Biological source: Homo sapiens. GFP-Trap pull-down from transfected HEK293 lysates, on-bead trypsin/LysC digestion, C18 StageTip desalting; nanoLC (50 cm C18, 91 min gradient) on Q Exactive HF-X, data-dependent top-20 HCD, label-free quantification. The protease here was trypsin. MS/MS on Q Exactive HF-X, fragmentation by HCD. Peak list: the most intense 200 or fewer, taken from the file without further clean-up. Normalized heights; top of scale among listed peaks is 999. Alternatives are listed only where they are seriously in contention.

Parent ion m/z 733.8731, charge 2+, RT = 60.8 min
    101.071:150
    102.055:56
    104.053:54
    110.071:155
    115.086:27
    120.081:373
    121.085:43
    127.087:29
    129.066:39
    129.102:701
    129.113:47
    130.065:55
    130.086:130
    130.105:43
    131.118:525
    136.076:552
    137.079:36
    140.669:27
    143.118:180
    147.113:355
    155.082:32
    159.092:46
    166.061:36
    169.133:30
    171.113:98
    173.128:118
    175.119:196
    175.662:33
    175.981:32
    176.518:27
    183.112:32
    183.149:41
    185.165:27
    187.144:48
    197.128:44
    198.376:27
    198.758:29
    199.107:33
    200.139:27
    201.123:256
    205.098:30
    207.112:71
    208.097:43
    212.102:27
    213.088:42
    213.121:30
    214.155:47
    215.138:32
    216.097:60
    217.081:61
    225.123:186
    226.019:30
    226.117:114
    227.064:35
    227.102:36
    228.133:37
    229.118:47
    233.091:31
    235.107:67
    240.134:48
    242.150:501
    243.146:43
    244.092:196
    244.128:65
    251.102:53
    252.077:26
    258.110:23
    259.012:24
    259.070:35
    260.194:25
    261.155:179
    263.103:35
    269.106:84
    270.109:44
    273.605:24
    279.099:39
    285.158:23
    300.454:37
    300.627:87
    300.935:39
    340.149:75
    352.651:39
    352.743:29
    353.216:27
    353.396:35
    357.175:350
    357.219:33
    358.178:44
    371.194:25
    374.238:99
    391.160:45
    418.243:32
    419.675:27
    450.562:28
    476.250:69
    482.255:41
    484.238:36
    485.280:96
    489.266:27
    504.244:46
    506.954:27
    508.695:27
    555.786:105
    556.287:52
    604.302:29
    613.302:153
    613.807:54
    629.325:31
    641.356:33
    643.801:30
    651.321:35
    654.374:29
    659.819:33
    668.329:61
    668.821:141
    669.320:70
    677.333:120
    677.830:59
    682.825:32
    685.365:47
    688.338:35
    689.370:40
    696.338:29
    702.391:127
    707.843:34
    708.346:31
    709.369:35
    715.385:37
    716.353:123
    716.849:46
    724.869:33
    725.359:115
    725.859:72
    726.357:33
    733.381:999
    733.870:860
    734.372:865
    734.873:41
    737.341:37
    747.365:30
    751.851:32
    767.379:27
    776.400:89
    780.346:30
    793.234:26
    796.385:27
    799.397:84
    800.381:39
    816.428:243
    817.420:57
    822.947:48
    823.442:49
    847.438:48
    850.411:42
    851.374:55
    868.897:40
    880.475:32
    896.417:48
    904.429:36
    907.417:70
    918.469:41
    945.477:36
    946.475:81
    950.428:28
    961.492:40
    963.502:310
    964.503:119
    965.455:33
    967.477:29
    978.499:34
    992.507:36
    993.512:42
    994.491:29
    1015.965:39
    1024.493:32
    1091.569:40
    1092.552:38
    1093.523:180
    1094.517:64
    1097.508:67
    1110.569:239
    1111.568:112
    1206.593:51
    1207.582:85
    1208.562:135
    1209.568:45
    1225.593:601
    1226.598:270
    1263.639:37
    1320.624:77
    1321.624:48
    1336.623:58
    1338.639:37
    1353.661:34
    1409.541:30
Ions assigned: 101.071 = immonium Q | 120.081 = immonium F | 121.085 = immonium F isotope | 129.102 = y1-H2O | 129.113 = immonium R | 130.086 = y1-NH3 | 147.113 = y1 | 200.139 = internal LN-CO | 201.123 = internal DL-CO | 214.155 = a2 | 216.097 = internal QD-CO | 225.123 = b2-NH3 | 228.133 = internal LN | 229.118 = internal DL | 235.107 = internal DF-CO | 242.150 = b2 | 243.146 = y2-H2O | 244.092 = internal QD | 244.128 = y2-NH3 | 261.155 = y2 | 263.103 = internal DF | 340.149 = b3-NH3 | 357.175 = b3 | 357.219 = y3-NH3 | 358.178 = b3 isotope | 374.238 = y3 | 391.160 = internal QDF | 476.250 = a4 | 482.255 = y8 2+ | 489.266 = y4 | 504.244 = b4 | 555.786 = y9 2+ | 556.287 = y9 2+ isotope | 604.302 = y10-H2O 2+ | 613.302 = y10 2+ | 613.807 = y10 2+ isotope | 651.321 = b5 | 668.329 = y11-H2O 2+ | 668.821 = y11-NH3 2+ | 669.320 = y11-NH3 2+ isotope | 677.333 = y11 2+ | 677.830 = y11 2+ isotope | 685.365 = y6-NH3 | 702.391 = y6 | 724.869 = p-H2O 2+ | 725.359 = p-NH3 2+ | 725.859 = p-NH3 2+ isotope | 726.357 = p-NH3 2+ 2nd isotope | 733.870 = p 2+ | 734.372 = p 2+ isotope | 734.873 = p 2+ 2nd isotope | 799.397 = y7-NH3 | 816.428 = y7 | 945.477 = y8-H2O | 946.475 = y8-NH3 | 963.502 = y8 | 964.503 = y8 isotope | 1092.552 = y9-H2O | 1093.523 = b9 | 1094.517 = b9 isotope | 1110.569 = y9 | 1111.568 = y9 isotope | 1206.593 = b10 | 1207.582 = y10-H2O | 1208.562 = y10-NH3 | 1209.568 = y10-NH3 isotope | 1225.593 = y10 | 1226.598 = y10 isotope | 1320.624 = b11 | 1321.624 = b11 isotope | 1336.623 = y11-NH3 | 1353.661 = y11
Proposed peptide: LQDFFNGRDLNK (confident)
Mods: none
Formula: C65H99N19O20
Mass error: +0.2 ppm
Backbone bonds with an ion: 10 of 11
Species: Homo sapiens
Specificity: one end was not made by the enzyme
Residues whose order the peaks leave open: G7-R8